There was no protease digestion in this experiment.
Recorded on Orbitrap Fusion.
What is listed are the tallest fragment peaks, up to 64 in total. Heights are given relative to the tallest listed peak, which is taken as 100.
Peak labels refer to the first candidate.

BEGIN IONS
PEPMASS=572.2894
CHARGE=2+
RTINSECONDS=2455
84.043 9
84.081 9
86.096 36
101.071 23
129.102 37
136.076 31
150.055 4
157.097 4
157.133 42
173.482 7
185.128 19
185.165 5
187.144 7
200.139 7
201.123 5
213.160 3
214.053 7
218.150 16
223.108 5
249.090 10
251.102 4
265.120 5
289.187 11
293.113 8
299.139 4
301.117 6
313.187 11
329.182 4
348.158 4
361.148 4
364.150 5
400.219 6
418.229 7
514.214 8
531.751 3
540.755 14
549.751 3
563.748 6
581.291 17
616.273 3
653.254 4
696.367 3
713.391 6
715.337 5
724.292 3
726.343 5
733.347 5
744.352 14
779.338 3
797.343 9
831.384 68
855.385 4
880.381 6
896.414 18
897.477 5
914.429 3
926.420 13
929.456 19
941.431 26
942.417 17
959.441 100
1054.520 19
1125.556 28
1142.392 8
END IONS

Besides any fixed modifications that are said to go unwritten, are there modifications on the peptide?
No reportable modification.

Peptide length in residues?
Length: 10 residues.

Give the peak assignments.
  218.150 y2 +KA
  289.187 y3 +A
  418.229 y4 +E
  581.291 y5 +Y
  744.352 y6 +Y
  831.384 y7 +S
  959.441 y8 +Q
  185.128 b2 +AL
  313.187 b3 +Q
  400.219 b4 +S
  726.343 b6 +YY
  855.385 b7 +E
  926.420 b8 +A
  1054.520 b9 +K
  200.139 y2-18
  201.123 y2-17
  941.431 y8-18
  942.417 y8-17
  157.133 a2
  223.108 int SY-28
  251.102 int SY
  265.120 int YE-28
  293.113 int YE
  329.182 int LQS
  364.150 int YEA
  84.043 imm E-18
  84.081 imm K-17
  86.096 imm L/I
  101.071 imm Q
  136.076 imm Y

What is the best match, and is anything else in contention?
{"ALQSYYEAKA": "almost certain"}

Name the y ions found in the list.
y2, y3, y4, y5, y6, y7 and y8.

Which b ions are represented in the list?
b2, b3, b4, b6, b7, b8 and b9.

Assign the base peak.
m/z: 959.441 | Ion: y8 | Description: the last 8 residues (QSYYEAKA), charge 1+